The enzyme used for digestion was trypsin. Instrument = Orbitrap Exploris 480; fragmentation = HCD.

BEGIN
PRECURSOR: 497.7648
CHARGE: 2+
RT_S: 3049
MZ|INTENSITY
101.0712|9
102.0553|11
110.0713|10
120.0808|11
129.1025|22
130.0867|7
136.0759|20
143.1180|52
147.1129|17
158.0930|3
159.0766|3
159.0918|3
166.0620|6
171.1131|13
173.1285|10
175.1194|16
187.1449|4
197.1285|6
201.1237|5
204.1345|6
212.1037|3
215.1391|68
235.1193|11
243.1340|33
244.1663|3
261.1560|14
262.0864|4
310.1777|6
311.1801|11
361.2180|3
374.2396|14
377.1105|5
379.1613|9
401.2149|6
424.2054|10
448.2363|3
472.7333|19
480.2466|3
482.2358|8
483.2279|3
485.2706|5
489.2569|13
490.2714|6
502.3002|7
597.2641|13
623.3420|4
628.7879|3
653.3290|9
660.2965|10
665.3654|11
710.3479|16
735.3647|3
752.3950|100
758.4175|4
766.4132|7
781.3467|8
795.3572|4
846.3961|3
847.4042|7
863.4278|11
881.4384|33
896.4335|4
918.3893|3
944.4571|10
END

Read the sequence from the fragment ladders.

Charge 2+ and m/z 497.7648 put the neutral mass of the precursor at 993.515 Da.

y ions, from the C-terminus, starting at water plus a proton (19.018):
y1 147.1129: +128.0951 = K
y2 204.1345: +57.0216 = G
y3 261.1560: +57.0215 = G
y4 374.2396: +113.0836 = L/I
y5 502.3002: +128.0606 = Q
y6 665.3654: +163.0652 = Y
y7 752.3950: +87.0296 = S
y8 881.4384: +129.0434 = E
The whole peptide (MH+) lies 113.08 above the last y ion, matching L/I

For the matched peptide, LESYQLGGK, the calculated mass is 993.513 Da. Note that the steps do not separate L from I.

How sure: confident
Peak annotations:
ion	m/z
y1 +K	147.1129
y2 +G	204.1345
y3 +G	261.1560
y4 +L	374.2396
y5 +Q	502.3002
y6 +Y	665.3654
y7 +S	752.3950
y8 +E	881.4384
b2 +LE	243.1340
y1-H2O	129.1025
y1-NH3	130.0867
y5-NH3	485.2706
y7-NH3	735.3647
y8-H2O	863.4278
a2	215.1391
internal SYQ	379.1613
imm(Q)	101.0712
imm(E)	102.0553
imm(Y)	136.0759
Looks chimeric with: GLM(+15.99)NDPHLDGSYR, 3+, precursor 497.56. Ions: b2 171.1131, y1 175.1194, y4 482.2358, y5 597.2641, y6 710.3479, y7 847.4042, y8 944.4571